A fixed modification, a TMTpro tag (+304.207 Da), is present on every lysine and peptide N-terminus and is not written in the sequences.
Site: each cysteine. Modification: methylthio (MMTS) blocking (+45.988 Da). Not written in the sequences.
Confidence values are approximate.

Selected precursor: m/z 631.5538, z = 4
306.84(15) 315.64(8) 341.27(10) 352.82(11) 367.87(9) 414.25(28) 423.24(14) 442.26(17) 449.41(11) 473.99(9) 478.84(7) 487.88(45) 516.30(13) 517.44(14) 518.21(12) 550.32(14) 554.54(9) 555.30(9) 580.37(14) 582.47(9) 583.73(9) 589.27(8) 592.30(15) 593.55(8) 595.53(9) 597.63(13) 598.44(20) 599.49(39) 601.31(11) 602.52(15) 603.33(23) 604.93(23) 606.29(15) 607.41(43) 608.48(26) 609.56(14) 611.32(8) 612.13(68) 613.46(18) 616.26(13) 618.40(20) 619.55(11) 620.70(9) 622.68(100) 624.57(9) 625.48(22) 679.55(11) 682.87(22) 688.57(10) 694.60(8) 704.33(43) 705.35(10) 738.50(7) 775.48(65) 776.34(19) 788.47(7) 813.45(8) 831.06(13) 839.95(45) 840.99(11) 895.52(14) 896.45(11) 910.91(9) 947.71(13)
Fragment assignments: 550.32: y6, 607.41: y7 +G, 704.33: y8 +P, 625.48: y13++, 682.87: y14++ +D, 775.48: y16++ +GQ, 839.95: y17++ +E, 947.71: y19++ +SQ, 442.26: b1 +H, 315.64: b3++ +ST, 423.24: b5++ +SQ, 487.88: b6++ +E, 516.30: b7++ +G, 580.37: b8++ +Q, 688.57: b10++ +DT, 813.45: b12++ +IH, 589.27: y7-H2O, 705.35: y8 isotope
Match: HSTSQEGQDTIHGHPGSSSGGR
Match confidence: almost certain
Mods: only the fixed ones
Theoretical neutral mass: 2522.1819 Da
Share of listed intensity explained: 35%
Bond coverage: 12 of 21
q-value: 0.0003
From protein: Filaggrin (FLG, P20930)
Organism: Homo sapiens
Measured neutral mass: 2522.186 Da
Residues whose order the peaks leave open: S2-T3, S4-Q5, I11-H12, G13-H14, S17-R22

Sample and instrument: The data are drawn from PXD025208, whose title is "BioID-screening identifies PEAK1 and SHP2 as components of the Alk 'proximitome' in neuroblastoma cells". The sample analysed here came from Homo sapiens. Sample details: strain: neuroblastoma cell line expressing inducible ALK-BirA*; material: cells; extract: streptavidin pull-down of biotinylated proteins. Protease: trypsin. Acquired on Orbitrap Fusion Lumos with CID. MS2 resolution: low (0.5 m/z tolerance).